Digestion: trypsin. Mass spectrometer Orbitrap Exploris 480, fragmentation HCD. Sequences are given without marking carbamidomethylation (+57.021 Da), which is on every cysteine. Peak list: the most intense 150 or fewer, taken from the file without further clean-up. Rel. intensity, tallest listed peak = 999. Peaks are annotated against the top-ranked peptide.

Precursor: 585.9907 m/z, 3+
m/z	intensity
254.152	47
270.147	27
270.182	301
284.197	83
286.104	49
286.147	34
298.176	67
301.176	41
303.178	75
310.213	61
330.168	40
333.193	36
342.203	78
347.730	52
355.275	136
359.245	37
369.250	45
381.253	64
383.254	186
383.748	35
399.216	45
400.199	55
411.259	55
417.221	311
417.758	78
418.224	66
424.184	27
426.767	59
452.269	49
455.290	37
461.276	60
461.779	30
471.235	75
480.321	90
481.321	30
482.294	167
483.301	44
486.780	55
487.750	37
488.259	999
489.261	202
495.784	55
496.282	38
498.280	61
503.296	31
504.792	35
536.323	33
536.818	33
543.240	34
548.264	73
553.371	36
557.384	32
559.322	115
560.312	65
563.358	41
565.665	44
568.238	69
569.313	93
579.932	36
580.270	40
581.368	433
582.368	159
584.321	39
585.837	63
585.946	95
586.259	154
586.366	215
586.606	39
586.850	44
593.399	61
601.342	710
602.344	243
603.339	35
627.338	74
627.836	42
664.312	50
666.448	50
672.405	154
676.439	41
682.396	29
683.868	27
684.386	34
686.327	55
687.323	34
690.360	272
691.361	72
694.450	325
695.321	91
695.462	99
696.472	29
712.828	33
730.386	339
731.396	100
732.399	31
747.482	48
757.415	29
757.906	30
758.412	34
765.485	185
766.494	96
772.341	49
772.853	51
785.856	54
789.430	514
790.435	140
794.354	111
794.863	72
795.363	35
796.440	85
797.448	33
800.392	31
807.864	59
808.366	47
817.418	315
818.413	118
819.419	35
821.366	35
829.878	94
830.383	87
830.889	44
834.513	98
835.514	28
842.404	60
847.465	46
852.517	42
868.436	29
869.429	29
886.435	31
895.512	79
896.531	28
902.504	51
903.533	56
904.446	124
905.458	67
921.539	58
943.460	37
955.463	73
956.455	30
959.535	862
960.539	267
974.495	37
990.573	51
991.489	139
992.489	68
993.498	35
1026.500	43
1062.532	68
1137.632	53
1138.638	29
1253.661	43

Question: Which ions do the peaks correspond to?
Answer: 270.182 = a3 | 284.197 = internal VLA | 286.147 = y2-NH3 | 298.176 = b3 | 301.176 = y5 2+ | 303.178 = y2 | 310.213 = internal PVL | 330.168 = internal SEI | 381.253 = internal PVLA | 400.199 = y3-NH3 | 411.259 = b4 | 417.221 = y3 | 418.224 = y3 M+1 | 471.235 = y4-NH3 | 480.321 = internal PVLAV | 481.321 = internal PVLAV M+1 | 482.294 = b5 | 483.301 = b5 M+1 | 488.259 = y4 | 489.261 = y4 M+1 | 553.371 = a6 | 563.358 = b6-H2O | 581.368 = b6 | 582.368 = b6 M+1 | 584.321 = y5-NH3 | 593.399 = internal PVLAVL | 601.342 = y5 | 602.344 = y5 M+1 | 676.439 = b7-H2O | 694.450 = b7 | 730.386 = y6 | 731.396 = y6 M+1 | 732.399 = y6 M+2 | 747.482 = b8-H2O | 765.485 = b8 | 766.494 = b8 M+1 | 800.392 = y7-NH3 | 817.418 = y7 | 834.513 = b9-H2O | 835.514 = b9-H2O M+1 | 852.517 = b9 | 886.435 = y8-H2O | 904.446 = y8 | 921.539 = b10-H2O | 991.489 = y9 | 992.489 = y9 M+1 | 993.498 = y9 M+2 | 1062.532 = y10 | 1137.632 = b12-H2O | 1138.638 = b12-H2O M+1

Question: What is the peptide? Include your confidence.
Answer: TPVLAVLASSSEIANQR - 99%

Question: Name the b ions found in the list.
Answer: b3, b4, b5, b6, b7, b8 and b9.